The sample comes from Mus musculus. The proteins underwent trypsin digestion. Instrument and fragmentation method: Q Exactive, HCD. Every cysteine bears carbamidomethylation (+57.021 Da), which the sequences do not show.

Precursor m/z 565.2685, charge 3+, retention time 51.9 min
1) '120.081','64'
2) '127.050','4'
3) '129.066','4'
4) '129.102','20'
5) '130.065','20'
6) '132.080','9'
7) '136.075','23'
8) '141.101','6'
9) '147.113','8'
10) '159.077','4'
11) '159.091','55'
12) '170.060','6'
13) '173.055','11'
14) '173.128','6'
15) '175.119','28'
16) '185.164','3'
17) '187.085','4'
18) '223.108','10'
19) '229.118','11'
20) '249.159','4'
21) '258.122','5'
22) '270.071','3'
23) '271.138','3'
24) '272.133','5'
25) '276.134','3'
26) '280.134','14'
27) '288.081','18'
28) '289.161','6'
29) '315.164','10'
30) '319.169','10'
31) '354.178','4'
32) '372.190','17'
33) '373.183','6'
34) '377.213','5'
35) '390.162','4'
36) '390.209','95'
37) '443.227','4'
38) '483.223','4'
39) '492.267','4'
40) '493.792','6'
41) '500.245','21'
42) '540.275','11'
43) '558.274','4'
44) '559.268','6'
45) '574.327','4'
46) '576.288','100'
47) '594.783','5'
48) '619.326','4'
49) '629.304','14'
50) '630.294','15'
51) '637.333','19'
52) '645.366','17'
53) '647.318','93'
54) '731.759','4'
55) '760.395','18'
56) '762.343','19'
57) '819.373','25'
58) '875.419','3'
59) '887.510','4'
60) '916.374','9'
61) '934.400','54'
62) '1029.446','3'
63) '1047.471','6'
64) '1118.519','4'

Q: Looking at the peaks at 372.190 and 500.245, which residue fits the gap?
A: gap=128.055; residue=glutamine (Q); residue mass=128.059

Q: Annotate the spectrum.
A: {"imm. F": 120.081, "imm. W": 159.091, "int. DG": 173.055, "y1": 175.119, "int. LD": 229.118, "int. AW": 258.122, "y2-NH3": 272.133, "int. QF": 276.134, "y4-NH3^2": 280.134, "int. DGD": 288.081, "y2": 289.161, "y5-H2O^2": 315.164, "b2-H2O": 354.178, "b2": 372.190, "y3-NH3": 373.183, "y3": 390.209, "b3-NH3": 483.223, "b3": 500.245, "y4-H2O": 558.274, "prec-H2O^3": 559.268, "y4": 576.288, "b4-H2O": 629.304, "b4-NH3": 630.294, "b4": 647.318, "b5": 760.395, "y7": 819.373, "b6": 875.419, "y8": 934.400, "b8": 1047.471, "b9": 1118.519}

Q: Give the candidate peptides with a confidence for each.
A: K[+114.0429]EQFLDGDAWTNR
Estimated confidence: 99%
Next best: nothing close

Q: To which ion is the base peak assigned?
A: The ion at m/z 576.288 is y4, corresponding to the last 4 residues (WTNR), charge 1+.